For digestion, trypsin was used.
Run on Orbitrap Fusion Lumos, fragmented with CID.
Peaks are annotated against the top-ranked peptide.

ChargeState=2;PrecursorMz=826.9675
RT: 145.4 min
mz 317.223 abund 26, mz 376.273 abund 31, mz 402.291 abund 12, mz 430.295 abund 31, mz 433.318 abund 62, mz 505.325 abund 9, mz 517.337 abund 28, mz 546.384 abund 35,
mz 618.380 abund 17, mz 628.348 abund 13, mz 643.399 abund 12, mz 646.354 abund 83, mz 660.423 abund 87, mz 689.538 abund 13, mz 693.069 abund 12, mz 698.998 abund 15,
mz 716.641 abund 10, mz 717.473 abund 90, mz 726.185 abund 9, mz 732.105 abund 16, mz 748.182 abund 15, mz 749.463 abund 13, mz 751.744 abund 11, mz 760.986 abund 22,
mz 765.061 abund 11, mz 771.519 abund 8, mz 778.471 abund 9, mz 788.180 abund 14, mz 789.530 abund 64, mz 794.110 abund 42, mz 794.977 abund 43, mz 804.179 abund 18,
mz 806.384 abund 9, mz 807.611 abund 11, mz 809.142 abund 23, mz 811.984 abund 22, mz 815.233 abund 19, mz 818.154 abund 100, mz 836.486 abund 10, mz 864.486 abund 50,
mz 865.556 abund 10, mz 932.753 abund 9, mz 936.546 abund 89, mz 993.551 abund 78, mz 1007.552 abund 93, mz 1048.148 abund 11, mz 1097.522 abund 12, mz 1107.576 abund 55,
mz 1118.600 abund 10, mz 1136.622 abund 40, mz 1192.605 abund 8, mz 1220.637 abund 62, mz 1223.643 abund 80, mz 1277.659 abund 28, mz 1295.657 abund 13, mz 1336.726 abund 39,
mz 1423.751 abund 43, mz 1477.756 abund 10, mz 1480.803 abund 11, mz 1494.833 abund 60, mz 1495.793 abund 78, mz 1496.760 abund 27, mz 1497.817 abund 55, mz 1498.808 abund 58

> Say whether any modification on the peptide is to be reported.
Reportable modification: yes; a TMT 6/10/11-plex tag on the N-terminus and a TMT 6/10/11-plex tag on K11.

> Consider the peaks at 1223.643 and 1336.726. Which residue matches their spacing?
A gap of 113.083 fits leucine or isoleucine (L/I), residue mass 113.084.

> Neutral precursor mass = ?
1651.920 Da. Working: subtract the proton mass 1.00728 from the m/z, then multiply by 2.

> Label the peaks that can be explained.
- y1, 376.273
- a2, 402.291
- b2, 430.295
- b3, 517.337
- y3, 546.384
- b4-H2O, 628.348
- y4-NH3, 643.399
- b4, 646.354
- y4, 660.423
- b6, 864.486
- y6, 936.546
- y7, 1007.552
- b8, 1107.576
- y8-H2O, 1118.600
- y8, 1136.622
- b9, 1220.637
- y9, 1223.643
- b10, 1277.659
- y10, 1336.726

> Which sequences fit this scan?
[TMT6plex]-SLSEAFENLGK[TMT6plex] - near certain

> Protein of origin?
Holliday junction recognition protein (HJURP, Q8NCD3), residues 496 to 506.

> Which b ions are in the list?
b2, b3, b4, b6, b8, b9 and b10.